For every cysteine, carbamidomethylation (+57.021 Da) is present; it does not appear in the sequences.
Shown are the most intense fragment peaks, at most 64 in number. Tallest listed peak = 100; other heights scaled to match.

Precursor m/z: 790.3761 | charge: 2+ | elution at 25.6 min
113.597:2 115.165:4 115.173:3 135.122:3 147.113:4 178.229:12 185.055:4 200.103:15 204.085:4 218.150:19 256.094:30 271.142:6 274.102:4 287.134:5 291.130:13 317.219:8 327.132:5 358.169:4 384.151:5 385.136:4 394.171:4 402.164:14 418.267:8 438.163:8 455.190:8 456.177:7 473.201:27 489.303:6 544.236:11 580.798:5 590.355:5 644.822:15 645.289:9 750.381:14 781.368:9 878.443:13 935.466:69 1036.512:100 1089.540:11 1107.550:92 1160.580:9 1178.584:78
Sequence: DSAQAATGQCTATVAK [firm]
Modifications: only the fixed ones | Elemental formula: C62H106N20O26S | Mass error: +4.3 ppm | Explained intensity: 91%
Ions assigned: 1036.512: y10; 1107.550: y11; 1178.584: y12; 935.466: y9; 256.094: b3-H2O; 473.201: b5; 218.150: y2; 200.103: internal AQ; 644.822: y13-H2O²⁺; 402.164: b4; 750.381: y7; 878.443: y8; 544.236: b6; 1089.540: y11-H2O; 781.368: p-H2O²⁺; 645.289: b7; 1160.580: y12-H2O; 455.190: b5-H2O; 418.267: y4; 317.219: y3; 456.177: b5-NH3; 271.142: internal AQA; 489.303: y5; 384.151: b4-H2O; 590.355: y6; 287.134: internal SAQ; 580.798: y12-H2O²⁺; 274.102: b3; 147.113: y1; 385.136: b4-NH3; 185.055: b2-H2O

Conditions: The protease used was trypsin. Setup: Orbitrap Fusion Lumos, HCD.